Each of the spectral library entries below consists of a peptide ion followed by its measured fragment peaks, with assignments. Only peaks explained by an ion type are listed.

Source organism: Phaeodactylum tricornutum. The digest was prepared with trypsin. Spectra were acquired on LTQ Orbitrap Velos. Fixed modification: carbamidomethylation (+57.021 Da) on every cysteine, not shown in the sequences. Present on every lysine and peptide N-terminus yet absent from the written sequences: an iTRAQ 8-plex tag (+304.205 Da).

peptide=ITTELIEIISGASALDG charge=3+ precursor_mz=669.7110
(102.055,9) Imm-E
(173.055,11) y2-H2O
(185.126,9) int(AL)
(191.066,50) y2
(215.138,8) int(EL-CO)
(229.116,11) int(LD)
(243.134,18) int(EL)
(305.209,8) intact tag
(418.296,15) b1
(519.339,7) b2
(602.370,7) b3-H2O
(620.386,13) b3
(749.430,79) b4
(862.515,100) b5
(975.599,36) b6
(1104.641,85) b7
(1217.724,39) b8
(1330.821,7) b9
Confidence: 0.99

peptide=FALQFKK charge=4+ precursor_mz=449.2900
(101.071,14) Imm-Q
(157.133,2) int(AL-CO)
(185.129,2) int(AL)
(226.161,2) y1++
(242.150,7) int(LQ)
(295.208,4) y2+++
(305.210,19) intact tag
(313.186,2) int(ALQ)
(344.231,3) y3+++
(386.919,2) y4+++
(424.281,3) a1
(442.311,52) y2++
(451.315,43) y1
(452.278,32) b1
(495.320,7) a2
(515.844,93) y3++
(523.315,100) b2
(571.361,36) y4-NH3++
(579.873,51) y4++
(636.402,37) b3
(671.937,2) y6++
(708.434,3) int(QFK)
(736.461,2) a4
(764.458,20) b4
Confidence: 0.99

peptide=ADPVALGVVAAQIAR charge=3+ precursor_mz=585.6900
(129.102,7) int(GV-CO)
(143.118,6) int(VA-CO)
(157.097,9) int(GV)
(157.133,6) int(AL-CO)
(171.113,12) int(VA)
(175.119,27) y1
(185.128,7) int(AL)
(200.103,4) int(AQ)
(242.150,11) int(QI)
(246.158,8) y2
(270.182,5) int(LGV)
(271.142,5) int(AAQ)
(359.238,5) y3
(376.247,13) b1
(470.278,4) y4-NH3
(487.298,13) y4
(491.274,100) b2
(558.336,58) y5
(588.326,39) b3
(629.372,92) y6
(659.403,11) a4
(687.395,44) b4
(728.442,97) y7
(758.432,85) b5
(827.513,20) y8
(871.522,10) b6
(884.530,91) y9
(928.534,59) b7
(997.611,20) y10
(1027.606,17) b8
(1068.655,20) y11
Confidence: 0.90